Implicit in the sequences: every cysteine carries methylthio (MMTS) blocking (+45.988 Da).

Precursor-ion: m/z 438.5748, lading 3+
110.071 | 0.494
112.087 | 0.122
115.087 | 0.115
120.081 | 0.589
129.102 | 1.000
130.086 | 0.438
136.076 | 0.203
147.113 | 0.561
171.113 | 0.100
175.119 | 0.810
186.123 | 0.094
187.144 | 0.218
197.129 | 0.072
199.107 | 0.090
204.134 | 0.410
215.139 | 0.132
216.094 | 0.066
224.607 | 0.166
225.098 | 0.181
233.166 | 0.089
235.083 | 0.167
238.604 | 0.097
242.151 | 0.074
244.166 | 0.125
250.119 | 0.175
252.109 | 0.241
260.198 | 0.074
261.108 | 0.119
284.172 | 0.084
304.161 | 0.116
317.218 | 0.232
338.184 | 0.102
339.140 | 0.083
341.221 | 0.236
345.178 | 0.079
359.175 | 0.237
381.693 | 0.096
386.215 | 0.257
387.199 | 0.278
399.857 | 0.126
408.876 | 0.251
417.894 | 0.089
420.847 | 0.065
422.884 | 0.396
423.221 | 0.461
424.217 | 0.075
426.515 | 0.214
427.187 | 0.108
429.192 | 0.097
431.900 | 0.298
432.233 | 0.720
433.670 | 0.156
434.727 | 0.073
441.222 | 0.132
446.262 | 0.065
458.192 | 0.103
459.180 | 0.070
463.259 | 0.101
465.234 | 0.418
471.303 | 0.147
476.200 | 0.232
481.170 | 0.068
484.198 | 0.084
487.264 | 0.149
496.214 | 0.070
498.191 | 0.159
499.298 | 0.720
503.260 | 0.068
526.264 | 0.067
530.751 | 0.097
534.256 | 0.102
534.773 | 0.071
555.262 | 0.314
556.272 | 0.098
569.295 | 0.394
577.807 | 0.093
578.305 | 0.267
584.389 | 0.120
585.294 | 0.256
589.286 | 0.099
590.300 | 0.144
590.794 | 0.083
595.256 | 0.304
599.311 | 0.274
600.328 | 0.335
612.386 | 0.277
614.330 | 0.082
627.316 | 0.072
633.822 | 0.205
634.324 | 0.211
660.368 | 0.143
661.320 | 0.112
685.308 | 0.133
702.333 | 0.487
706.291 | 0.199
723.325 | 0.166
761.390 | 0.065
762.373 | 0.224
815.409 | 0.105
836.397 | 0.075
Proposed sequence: RGTALIFNHER
ID confidence: very high
Elemental formula: C57H92N20O16; Theoretical neutral mass: 1312.7000 Da; Error: +1.9 ppm; Cleavages seen: 7 of 10; Protein's organism: Rattus norvegicus; Stretches of unproven order: R1-A4
Assignments: 110.071 immonium H, 112.087 immonium R-NH3, 120.081 immonium F, 175.119 y1, 304.161 y2, 386.215 b4, 441.222 y3, 471.303 a5, 499.298 b5, 555.262 y4, 584.389 a6, 612.386 b6, 685.308 y5-NH3, 702.333 y5, 815.409 y6
Looks chimeric with: NHSHLQCEIGK [z=3] - 147.113 y1, 204.134 y2, 252.109 b2, 317.218 y3, 339.140 b3, 446.262 y4, 476.200 b4, 589.286 b5, 595.256 y5, 836.397 y7

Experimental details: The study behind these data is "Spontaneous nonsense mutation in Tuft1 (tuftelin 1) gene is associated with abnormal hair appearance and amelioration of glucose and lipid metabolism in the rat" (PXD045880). Sample organism: Rattus norvegicus. The protein sample was treated with trypsin for digestion. The instrument was Orbitrap Exploris 480, and the fragmentation method was HCD.